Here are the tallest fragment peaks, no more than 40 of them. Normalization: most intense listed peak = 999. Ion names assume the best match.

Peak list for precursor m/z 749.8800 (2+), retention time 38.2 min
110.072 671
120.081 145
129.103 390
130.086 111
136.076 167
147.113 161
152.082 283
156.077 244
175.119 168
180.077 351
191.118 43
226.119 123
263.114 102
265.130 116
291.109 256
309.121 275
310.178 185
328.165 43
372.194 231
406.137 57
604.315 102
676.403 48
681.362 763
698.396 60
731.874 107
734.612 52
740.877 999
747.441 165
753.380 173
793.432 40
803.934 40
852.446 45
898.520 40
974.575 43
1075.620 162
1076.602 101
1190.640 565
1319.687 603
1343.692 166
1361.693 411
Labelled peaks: 175.119 is y1 +R | 676.403 is y6 | 747.441 is y7 +A | 974.575 is y9 +NL | 1075.620 is y10 +T | 1190.640 is y11 +D | 1319.687 is y12 +E | 180.077 is b1 +(ac)-H | 309.121 is b2 +E | 291.109 is b2-H2O | 406.137 is b3-H2O | 152.082 is a1 | 740.877 is precursor-H2O^2 | 110.072 is immonium H
First choice: (ac)-HEDTNLASSTIIR, 50%; else (ac)-HEDTNLASSTLLR, 50%
Measured neutral mass: 1497.745 Da

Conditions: The analysed material came from Homo sapiens. The peptides result from digestion with trypsin. Fragmentation used: HCD.